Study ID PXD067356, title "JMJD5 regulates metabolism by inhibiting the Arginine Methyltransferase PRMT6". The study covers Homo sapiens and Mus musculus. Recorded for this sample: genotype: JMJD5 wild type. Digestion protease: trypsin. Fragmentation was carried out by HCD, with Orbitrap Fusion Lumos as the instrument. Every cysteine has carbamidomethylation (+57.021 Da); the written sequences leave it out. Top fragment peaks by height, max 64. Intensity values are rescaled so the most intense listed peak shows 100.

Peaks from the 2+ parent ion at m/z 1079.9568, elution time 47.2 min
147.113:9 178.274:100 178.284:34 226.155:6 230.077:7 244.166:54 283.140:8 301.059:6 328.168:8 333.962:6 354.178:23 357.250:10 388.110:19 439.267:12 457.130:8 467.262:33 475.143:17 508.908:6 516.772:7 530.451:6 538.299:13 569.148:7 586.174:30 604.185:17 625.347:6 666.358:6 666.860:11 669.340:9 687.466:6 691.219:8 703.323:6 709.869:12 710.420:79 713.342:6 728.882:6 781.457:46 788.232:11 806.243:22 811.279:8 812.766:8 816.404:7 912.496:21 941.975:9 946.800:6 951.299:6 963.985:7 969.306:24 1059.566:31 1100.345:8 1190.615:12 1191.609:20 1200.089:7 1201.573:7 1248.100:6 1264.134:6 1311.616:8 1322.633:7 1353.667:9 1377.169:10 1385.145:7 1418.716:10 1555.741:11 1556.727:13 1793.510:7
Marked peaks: 147.113 y1, 226.155 y2-H2O, 230.077 internal ND, 244.166 y2, 283.140 internal PGAG, 354.178 internal PGAGA, 357.250 y3, 388.110 b3, 457.130 b4-H2O, 467.262 internal PGAGAI, 475.143 b4, 586.174 b5-H2O, 604.185 b5, 691.219 b6, 710.420 y8, 781.457 y9, 788.232 b7-H2O, 806.243 b7, 912.496 y10, 951.299 b8-H2O, 969.306 b8, 1059.566 y11, 1100.345 b9, 1190.615 y12, 1353.667 y13, 1555.741 y15
Potential peptides:
#1 (carb)-DNDSESDYMFMAPGAGAIPK: 0.75
#2 other: 0.25